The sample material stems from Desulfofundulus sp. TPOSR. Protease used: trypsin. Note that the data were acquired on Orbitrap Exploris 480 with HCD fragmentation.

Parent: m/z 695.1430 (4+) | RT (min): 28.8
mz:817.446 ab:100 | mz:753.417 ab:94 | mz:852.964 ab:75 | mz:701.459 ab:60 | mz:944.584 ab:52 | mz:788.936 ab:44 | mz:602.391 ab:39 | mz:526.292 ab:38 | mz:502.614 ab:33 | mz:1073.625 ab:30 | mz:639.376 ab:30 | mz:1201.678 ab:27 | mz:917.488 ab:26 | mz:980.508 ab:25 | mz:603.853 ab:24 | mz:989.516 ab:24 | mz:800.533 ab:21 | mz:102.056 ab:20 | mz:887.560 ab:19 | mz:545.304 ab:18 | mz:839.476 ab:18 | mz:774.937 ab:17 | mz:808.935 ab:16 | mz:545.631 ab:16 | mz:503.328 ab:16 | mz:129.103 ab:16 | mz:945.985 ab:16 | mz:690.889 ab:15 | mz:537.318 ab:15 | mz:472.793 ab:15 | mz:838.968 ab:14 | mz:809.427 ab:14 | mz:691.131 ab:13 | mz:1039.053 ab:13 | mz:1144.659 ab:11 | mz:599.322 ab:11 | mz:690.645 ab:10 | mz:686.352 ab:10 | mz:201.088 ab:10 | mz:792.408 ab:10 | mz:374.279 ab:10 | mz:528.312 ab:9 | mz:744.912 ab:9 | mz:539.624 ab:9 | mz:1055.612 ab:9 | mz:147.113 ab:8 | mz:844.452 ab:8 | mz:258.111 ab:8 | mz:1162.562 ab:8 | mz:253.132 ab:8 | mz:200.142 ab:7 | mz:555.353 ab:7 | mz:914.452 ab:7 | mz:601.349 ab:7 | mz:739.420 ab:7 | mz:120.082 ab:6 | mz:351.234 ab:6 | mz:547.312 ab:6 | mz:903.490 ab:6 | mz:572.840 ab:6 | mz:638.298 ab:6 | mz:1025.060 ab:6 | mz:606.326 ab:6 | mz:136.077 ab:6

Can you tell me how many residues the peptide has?
Its length is 26 residues.

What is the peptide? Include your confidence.
RALEEPLRQIANNAGAEGSVVVEKVK - confident

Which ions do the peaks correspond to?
{"b(15)++": 817.446, "b(13)++": 753.417, "b(16)++": 852.964, "y(6)+": 701.459, "y(9)+": 944.584, "b(14)++": 788.936, "y(5)+": 602.391, "b(14)+++": 526.292, "b(13)+++": 502.614, "y(10)+": 1073.625, "b(11)++": 639.376, "y(12)+": 1201.678, "b(17)++": 917.488, "b(19)-H2O++": 980.508, "b(10)++": 603.853, "b(19)++": 989.516, "y(7)+": 800.533, "E immonium": 102.056, "y(8)+": 887.560, "b(15)+++": 545.304, "b(15)-NH3++": 808.935, "y(4)+": 503.328, "y(1)-H2O+": 129.103, "p-NH3++++": 690.889, "y(10)++": 537.318, "y(9)++": 472.793, "b(20)++": 1039.053, "y(11)+": 1144.659, "b(5)+": 599.322, "p-H2O++++": 690.645, "AE internal": 201.088, "y(3)+": 374.279, "y(10)-H2O++": 528.312, "b(13)-NH3++": 744.912, "y(10)-H2O+": 1055.612, "y(1)+": 147.113, "b(16)-NH3++": 844.452, "GAE internal": 258.111, "y(12)++": 601.349, "y(6)++": 351.234, "b(9)++": 547.312, "y(11)++": 572.840}